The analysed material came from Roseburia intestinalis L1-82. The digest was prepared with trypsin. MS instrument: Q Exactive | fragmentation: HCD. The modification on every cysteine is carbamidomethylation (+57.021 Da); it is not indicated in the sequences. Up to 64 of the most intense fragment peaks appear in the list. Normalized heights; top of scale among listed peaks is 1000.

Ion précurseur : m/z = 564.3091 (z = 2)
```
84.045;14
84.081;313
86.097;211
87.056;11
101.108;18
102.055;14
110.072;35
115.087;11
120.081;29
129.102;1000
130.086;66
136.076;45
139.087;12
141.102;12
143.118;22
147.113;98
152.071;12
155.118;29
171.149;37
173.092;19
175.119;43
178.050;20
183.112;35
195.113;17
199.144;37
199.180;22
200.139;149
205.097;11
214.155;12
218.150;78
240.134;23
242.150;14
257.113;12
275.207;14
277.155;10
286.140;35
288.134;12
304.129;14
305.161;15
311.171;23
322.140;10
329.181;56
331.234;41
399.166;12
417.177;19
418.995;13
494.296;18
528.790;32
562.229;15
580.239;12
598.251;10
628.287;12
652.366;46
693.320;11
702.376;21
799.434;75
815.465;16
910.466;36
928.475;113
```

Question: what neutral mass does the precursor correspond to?
Mass (neutral) 1126.604 Da, computed as (m/z − 1.00728) × 2.

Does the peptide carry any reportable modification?
No, none to report.

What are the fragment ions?
84.045  immonium E-18
84.081  immonium K-17
86.097  immonium L/I
101.108  immonium K
102.055  immonium E
120.081  immonium F
129.102  y1-18
130.086  y1-17
136.076  immonium Y
147.113  y1
183.112  b2-17
200.139  b2
218.150  y2
304.129  int(GTY-18)
311.171  b3-18
322.140  int(GTY)
329.181  b3
331.234  y3
494.296  y4
528.790  y9(2+)
652.366  y6
799.434  y7
910.466  b8
928.475  y8

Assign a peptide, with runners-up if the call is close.
1. AKEFGTYLAK	very strong

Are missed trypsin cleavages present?
Uncut after K2; total 1.

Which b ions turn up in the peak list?
b2, b3 and b8.

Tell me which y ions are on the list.
y1, y2, y3, y4, y6, y7, y8 and y9.

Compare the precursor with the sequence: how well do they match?
Computed m/z 564.3084, giving +1.2 ppm error.